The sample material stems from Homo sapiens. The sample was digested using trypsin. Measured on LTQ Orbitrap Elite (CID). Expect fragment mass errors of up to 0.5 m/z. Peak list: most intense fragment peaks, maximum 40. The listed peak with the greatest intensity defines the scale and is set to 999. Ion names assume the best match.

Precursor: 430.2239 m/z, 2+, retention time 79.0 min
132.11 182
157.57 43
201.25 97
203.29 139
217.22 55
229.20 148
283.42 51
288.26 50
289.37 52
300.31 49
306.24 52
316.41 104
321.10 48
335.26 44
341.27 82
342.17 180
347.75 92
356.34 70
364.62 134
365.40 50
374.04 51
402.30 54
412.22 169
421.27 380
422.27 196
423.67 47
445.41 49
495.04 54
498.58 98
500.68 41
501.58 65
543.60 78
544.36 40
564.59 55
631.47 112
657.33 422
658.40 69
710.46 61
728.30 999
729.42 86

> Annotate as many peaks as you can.
y1 = 132.11, y2 = 203.29, y3 = 316.41, y4 = 445.41, y6 = 631.47, b2 = 229.20, b3 = 300.31, b6 = 657.33, b7 = 728.30, b7-18 = 710.46, a2 = 201.25, precursor-18^2 = 421.27, b6 iso1 = 658.40, b7 iso1 = 729.42

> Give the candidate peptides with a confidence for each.
DLADELAL
Match confidence: firm

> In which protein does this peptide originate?
L-lactate dehydrogenase C chain (LDHC, P07864), residues 43 to 50; the same sequence is also encoded elsewhere (other genes: 1).

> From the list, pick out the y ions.
y1, y2, y3, y4 and y6.

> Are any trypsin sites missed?
No.

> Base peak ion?
The identity of the m/z 728.30 peak is b7: the first 7 residues (DLADELA), charge 1+.